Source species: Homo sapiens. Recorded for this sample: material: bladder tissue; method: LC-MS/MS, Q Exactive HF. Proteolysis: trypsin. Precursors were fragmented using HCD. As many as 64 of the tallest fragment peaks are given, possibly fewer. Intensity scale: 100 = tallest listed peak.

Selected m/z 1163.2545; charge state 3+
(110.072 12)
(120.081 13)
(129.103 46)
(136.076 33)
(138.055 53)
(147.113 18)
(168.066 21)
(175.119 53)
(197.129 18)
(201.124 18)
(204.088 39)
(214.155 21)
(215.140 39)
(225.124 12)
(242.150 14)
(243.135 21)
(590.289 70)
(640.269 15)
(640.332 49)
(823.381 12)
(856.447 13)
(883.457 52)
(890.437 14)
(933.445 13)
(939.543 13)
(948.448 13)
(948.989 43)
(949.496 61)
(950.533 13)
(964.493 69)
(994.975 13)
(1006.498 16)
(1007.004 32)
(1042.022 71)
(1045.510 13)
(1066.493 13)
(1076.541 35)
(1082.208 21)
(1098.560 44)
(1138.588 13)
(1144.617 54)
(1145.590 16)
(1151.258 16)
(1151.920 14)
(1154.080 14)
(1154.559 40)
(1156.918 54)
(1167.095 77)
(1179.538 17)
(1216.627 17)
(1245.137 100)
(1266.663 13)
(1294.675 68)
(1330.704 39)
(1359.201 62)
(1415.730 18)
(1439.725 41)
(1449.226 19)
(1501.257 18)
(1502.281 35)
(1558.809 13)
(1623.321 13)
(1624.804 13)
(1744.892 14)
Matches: {"ELENGNLEVGVHIADVSHFIRPGNALDQESAR selected as M+1": 0.85}
Intensity explained: 52%; Protein's organism: Homo sapiens; Observed mass: 3486.742 Da (M+1 peak)
Peak assignments: 110.072 immonium H, 120.081 immonium F, 175.119 y(1), 215.140 a(2), 225.124 b(2)-H2O, 243.135 b(2), 590.289 y(5), 640.269 b(6)-NH3, 890.437 y(16)-H2O 2+, 948.989 y(17) 2+, 949.496 y(17) 2+ isotope, 1006.498 y(18) 2+, 1007.004 y(18) 2+ isotope, 1042.022 y(19) 2+, 1082.208 y(30) 3+, 1098.560 y(20) 2+, 1154.559 b(11), 1156.918 p-H2O 3+, 1167.095 y(21) 2+, 1216.627 y(22) 2+, 1245.137 y(23) 2+, 1294.675 y(24) 2+, 1359.201 y(25) 2+, 1415.730 y(26) 2+, 1449.226 b(27) 2+, 1501.257 y(28) 2+